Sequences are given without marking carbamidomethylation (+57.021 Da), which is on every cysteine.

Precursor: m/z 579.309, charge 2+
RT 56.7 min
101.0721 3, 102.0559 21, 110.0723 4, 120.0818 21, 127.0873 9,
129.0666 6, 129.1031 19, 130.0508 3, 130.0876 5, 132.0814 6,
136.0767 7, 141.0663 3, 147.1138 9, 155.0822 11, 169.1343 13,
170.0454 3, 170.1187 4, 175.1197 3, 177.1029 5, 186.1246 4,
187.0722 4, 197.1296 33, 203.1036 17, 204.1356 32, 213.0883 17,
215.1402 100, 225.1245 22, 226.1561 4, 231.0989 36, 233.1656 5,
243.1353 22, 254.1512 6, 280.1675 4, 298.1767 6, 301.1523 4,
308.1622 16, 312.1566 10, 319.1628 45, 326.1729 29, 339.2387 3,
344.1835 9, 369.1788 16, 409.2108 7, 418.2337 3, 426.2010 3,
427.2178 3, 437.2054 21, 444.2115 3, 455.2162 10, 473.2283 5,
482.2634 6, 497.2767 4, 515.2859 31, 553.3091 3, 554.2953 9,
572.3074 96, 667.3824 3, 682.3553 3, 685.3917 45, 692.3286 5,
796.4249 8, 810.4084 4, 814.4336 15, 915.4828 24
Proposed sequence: ELTEIGPVDGK (prob. 0.99)
Chemical formula: C50H84N12O19
Protein: Uncharacterized protein (CAALFM_C200400CA, A0A1D8PG37)
Residues: 204-214
What each peak is: 102.0559 (a1), 127.0873 (int. GP-28), 129.1031 (y1-18), 130.0876 (y1-17), 147.1138 (y1), 155.0822 (int. GP), 169.1343 (int. PV-28), 186.1246 (y2-18), 197.1296 (int. PV), 203.1036 (int. TE-28), 204.1356 (y2), 213.0883 (int. TE-18), 215.1402 (a2), 225.1245 (b2-18), 231.0989 (int. TE), 243.1353 (b2), 254.1512 (int. GPV), 301.1523 (y3-18), 312.1566 (int. PVD), 319.1628 (y3), 326.1729 (b3-18), 344.1835 (b3), 369.1788 (int. GPVD), 418.2337 (y4), 455.2162 (b4-18), 473.2283 (b4), 497.2767 (y5-18), 515.2859 (y5), 554.2953 (y6-18), 572.3074 (y6), 667.3824 (y7-18), 685.3917 (y7), 796.4249 (y8-18), 814.4336 (y8), 915.4828 (y9)

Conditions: Source species: Candida albicans. Conditions of this sample: material: isolated mitochondria; extract: FASP trypsin digest. enzyme=trypsin. Fragmentation by HCD; spectra measured on LTQ Orbitrap Elite.